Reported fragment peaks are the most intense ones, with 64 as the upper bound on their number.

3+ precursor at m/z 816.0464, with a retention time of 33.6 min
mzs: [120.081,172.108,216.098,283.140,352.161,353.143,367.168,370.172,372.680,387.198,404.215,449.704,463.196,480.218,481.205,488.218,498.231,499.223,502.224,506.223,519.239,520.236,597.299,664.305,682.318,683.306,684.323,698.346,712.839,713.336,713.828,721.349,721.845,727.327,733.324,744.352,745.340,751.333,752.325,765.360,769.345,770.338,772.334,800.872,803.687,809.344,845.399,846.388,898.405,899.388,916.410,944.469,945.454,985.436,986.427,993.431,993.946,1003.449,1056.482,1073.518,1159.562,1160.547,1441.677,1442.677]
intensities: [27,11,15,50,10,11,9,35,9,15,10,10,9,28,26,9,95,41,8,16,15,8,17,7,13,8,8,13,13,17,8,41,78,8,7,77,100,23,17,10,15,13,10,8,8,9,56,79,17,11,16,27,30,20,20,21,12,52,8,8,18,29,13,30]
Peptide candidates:
1) (+42.01)-QGGSQPSSFSPGQSQVTPQDQEK | probable
PTMs: acetylation on the N-terminus
Matched intensity: 37%
Protein's organism: Homo sapiens
Observed mass: 2445.117 Da
Residues the ladder does not order: Q1-S10, P11-Q13, S14-Q15, P18-Q19, Q21-K23
Marked peaks:
- y3, 404.215
- y4, 519.239
- y6, 744.352
- y6++, 372.680
- y7, 845.399
- y8, 944.469
- y10, 1159.562
- y13++, 721.349
- y6-NH3, 727.327
- y12-NH3++, 664.305
- y13-NH3++, 712.839
- internal PGQ, 283.140
- internal GSQP, 370.172
- internal PGQSQ, 498.231
- internal PSSFS, 506.223
- internal PGQSQV, 597.299
- imm(F), 120.081
- y13-NH3++ 13C, 713.336

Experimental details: Species sampled: Homo sapiens. The proteins underwent trypsin digestion. The method of fragmentation was HCD.